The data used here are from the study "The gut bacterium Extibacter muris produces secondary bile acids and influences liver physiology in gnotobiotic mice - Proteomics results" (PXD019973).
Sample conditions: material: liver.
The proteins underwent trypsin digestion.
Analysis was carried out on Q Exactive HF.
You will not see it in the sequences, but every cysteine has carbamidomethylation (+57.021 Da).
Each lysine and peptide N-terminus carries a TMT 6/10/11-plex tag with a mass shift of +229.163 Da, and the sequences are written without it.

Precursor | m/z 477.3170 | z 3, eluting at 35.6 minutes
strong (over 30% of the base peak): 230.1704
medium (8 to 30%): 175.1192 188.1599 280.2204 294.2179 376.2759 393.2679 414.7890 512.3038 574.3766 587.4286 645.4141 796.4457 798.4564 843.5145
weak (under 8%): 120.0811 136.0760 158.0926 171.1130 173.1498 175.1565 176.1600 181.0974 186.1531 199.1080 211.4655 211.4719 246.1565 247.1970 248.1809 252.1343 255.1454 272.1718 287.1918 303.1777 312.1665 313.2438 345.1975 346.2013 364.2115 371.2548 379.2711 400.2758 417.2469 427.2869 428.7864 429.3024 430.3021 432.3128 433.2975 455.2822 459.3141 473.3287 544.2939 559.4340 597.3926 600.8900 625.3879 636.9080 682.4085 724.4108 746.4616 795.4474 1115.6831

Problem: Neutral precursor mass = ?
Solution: The expression (m/z − 1.00728) × 3 evaluates to 1428.929 Da.

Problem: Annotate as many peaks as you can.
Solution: 230.17: cleaved tag, 294.22: b1 2+, 376.28: y1, 393.27: b3 2+, 428.79: b4 2+, 459.31: y2-H2O, 559.43: a1, 574.38: y3, 587.43: b1, 645.41: y4, 746.46: y5, 843.51: y6

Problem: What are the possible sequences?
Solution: KPTAPTK 0.99

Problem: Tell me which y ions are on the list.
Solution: y1, y3, y4, y5 and y6.

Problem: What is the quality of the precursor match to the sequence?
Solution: The deviation from the calculated m/z of 477.3164 is +1.3 ppm.

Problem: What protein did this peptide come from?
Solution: CD2-associated protein (Cd2ap, Q9JLQ0), residues 391 to 397.

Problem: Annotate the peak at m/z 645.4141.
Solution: m/z 645.4141 is labelled y4, which refers to the last 4 residues (APTK), charge 1+.